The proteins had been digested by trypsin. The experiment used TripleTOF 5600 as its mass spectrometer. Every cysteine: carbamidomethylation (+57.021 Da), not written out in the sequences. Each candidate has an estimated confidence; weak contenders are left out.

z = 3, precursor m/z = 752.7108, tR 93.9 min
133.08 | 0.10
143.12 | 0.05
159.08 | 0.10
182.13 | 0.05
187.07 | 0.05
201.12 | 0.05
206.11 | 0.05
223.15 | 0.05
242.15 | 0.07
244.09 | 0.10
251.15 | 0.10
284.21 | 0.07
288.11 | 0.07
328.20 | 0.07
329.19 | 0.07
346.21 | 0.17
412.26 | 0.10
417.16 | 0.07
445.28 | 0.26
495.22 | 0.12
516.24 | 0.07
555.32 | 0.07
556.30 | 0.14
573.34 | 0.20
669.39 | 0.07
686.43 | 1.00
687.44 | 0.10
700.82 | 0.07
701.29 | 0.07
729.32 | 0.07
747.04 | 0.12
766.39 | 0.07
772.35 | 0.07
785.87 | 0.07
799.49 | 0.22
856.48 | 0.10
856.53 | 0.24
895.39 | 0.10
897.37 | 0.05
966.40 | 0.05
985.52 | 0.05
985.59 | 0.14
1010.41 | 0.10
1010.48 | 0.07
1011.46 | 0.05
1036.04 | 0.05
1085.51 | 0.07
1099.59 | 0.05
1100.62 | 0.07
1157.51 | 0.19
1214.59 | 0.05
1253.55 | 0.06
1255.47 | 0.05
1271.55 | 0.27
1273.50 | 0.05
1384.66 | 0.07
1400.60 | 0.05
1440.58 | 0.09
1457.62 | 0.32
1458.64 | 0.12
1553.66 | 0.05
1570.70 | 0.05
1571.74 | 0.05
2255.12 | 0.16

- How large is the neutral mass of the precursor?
  The calculation (m/z − 1.00728) × 3 returns 2255.111 Da.

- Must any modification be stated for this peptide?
  Modifications to report: none.

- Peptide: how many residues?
  20 residues long.

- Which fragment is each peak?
  - 346.21: y(3)
- 445.28: y(4)
- 573.34: y(5)
- 686.43: y(6)
- 799.49: y(7)
- 856.53: y(8)
- 1099.59: y(10)
- 187.07: b(2)
- 288.11: b(3)
- 417.16: b(4)
- 516.24: b(5)
- 1157.51: b(10)
- 1271.55: b(11)
- 1400.60: b(12)
- 1457.62: b(13)
- 729.32: b(13)++
- 1570.70: b(14)
- 785.87: b(14)++
- 201.12: y(2)-NH3
- 328.20: y(3)-H2O
- 329.19: y(3)-NH3
- 556.30: y(5)-NH3
- 669.39: y(6)-NH3
- 1253.55: b(11)-H2O
- 1440.58: b(13)-NH3
- 1553.66: b(14)-NH3
- 1011.46: b(18)-NH3++
- 747.04: parent-NH3+++
- 244.09: internal NE
- 251.15: internal IH
- 495.22: internal IHED

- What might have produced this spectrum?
  DATEVIHEDFNEGIIQVQAK
Probability: 99%
Alternative assignments: -

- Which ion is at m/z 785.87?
  Ion b(14)++ is the peak at m/z 785.87: the first 14 residues (DATEVIHEDFNEGI), charge 2+.